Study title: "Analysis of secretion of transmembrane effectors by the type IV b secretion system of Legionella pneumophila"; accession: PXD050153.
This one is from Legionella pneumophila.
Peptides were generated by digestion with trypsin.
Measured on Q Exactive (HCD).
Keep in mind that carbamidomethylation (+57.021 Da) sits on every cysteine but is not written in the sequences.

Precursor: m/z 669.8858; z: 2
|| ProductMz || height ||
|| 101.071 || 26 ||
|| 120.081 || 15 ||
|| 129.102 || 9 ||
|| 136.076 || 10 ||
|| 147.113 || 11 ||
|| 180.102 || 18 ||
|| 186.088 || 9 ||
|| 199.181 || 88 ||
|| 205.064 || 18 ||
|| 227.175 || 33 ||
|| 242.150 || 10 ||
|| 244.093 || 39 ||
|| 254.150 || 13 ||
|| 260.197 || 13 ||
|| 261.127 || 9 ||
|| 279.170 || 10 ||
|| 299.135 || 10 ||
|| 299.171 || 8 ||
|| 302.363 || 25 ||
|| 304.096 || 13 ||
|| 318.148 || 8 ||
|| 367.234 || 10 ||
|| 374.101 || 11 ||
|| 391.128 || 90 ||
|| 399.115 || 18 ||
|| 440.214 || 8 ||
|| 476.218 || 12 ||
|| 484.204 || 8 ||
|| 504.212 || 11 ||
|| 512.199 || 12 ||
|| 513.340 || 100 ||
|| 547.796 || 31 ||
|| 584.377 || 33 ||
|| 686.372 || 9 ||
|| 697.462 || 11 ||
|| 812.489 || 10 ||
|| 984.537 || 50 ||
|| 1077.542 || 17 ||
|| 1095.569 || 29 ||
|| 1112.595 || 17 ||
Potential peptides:
* IIQGDDLAPGVLK (0.99)
Modifications: none
Theoretical neutral mass: 1337.7555 Da
Precursor mass error: +1.2 ppm
Backbone bonds with an ion: 8 of 12
Protein match: DNA-directed RNA polymerase subunit beta (rpoB, O86094)
Position in protein: 1064-1076
Measured neutral mass: 1337.757 Da
Stretches of unproven order: G4-D5, P9-V11
Identified fragments: 101.071 (Imm-Q); 129.102 (y1-H2O); 147.113 (y1); 186.088 (internal QG); 199.181 (a2); 227.175 (b2); 242.150 (internal IQ); 254.150 (internal PGV); 260.197 (y2); 299.171 (internal IQG); 367.234 (internal PGVL); 513.340 (y5); 547.796 (y11-H2O^2); 584.377 (y6); 697.462 (y7); 812.489 (y8); 984.537 (y10); 1095.569 (y11-NH3); 1112.595 (y11)